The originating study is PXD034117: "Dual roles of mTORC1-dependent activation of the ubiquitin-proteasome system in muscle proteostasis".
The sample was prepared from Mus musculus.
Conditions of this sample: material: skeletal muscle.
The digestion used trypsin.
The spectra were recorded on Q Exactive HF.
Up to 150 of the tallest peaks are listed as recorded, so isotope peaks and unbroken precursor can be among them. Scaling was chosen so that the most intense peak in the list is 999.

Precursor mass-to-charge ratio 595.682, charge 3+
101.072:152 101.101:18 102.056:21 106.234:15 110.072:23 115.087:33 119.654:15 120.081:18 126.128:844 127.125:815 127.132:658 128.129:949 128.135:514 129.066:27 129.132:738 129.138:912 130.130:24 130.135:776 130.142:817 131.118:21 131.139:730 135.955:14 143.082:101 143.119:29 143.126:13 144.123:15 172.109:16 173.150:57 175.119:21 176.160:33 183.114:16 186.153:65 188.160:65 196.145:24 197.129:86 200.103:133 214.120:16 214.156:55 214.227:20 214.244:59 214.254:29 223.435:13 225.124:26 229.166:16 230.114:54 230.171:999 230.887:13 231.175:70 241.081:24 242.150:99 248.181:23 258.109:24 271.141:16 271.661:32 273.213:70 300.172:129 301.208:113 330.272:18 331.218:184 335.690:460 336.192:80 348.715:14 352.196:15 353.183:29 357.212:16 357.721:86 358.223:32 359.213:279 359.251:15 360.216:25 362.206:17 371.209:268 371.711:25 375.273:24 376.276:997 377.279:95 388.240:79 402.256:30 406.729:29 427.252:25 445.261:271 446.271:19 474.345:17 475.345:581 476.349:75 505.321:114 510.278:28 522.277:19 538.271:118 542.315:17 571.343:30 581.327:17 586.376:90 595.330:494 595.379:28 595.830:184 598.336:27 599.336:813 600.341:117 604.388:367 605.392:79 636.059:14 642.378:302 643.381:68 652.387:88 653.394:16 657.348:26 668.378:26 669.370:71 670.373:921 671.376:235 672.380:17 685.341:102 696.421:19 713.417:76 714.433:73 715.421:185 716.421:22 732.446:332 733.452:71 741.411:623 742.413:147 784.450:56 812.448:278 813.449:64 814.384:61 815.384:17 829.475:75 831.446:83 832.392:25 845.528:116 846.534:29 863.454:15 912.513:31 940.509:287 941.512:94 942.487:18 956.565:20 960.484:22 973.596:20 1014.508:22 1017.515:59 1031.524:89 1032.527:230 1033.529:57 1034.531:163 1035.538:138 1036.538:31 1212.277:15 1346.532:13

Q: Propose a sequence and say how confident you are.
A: [+229.1629]-ASGPGAAAQIQEVK[+229.1629] (prob. 0.99)

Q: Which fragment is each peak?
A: whole tag at 230.17 | y1 at 376.28 | reporter ion at 128.13 | b6 at 670.37 | reporter ion at 129.14 | reporter ion at 126.13 | reporter ion at 130.14 | reporter ion at 127.13 | b5 at 599.34 | reporter ion at 130.14 | reporter ion at 129.13 | reporter ion at 131.14 | reporter ion at 127.13 | b7 at 741.41 | y2 at 475.35 | reporter ion at 128.14 | y3 at 604.39 | y4 at 732.45 | a6 at 642.38 | b9 at 940.51 | b8 at 812.45 | b3 at 445.26 | b6 isotope at 671.38 | y4-NH3 at 715.42 | immonium Q at 101.07 | b7 isotope at 742.41 | int AQ at 200.10 | b5 isotope at 600.34 | y5 at 845.53 | b1 at 301.21 | int AA at 143.08 | int QI at 242.15 | y1 isotope at 377.28 | b9 isotope at 941.51 | y3-H2O at 586.38 | y4-H2O^2+ at 357.72 | b2 at 388.24 | y3 isotope at 605.39 | a7 at 713.42 | y2 isotope at 476.35 | y4-H2O at 714.43 | y4 isotope at 733.45 | whole tag isotope at 231.18 | a1 at 273.21 | a6 isotope at 643.38 | b8 isotope at 813.45 | a8 at 784.45 | int QI-CO at 214.16 | int QE-CO at 230.11 | int AA-CO at 115.09 | y4-H2O^2+ isotope at 358.22 | a9 at 912.51 | a5 at 571.34 | y5 isotope at 846.53 | int GA at 129.07 | b3-H2O at 427.25 | reporter ion at 130.13 | int QE at 258.11 | y4-NH3 isotope at 716.42 | immonium E at 102.06 | y6-NH3 at 956.57 | y6 at 973.60 | b5-H2O at 581.33 | b6 2nd isotope at 672.38 | b4 at 542.32 | int AAQ at 271.14 | int AAA at 214.12 | int AQ-CO at 172.11 | y1-NH3 at 359.25

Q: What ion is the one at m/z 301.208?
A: You are looking at b1 at m/z 301.208, which corresponds to the first residue (A), charge 1+.

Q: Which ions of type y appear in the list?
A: y1, y2, y3, y4, y5 and y6.

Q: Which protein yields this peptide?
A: Band 3 anion transport protein (Slc4a1, P04919), residues 762 to 775.

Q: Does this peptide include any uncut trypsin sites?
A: Count: 0.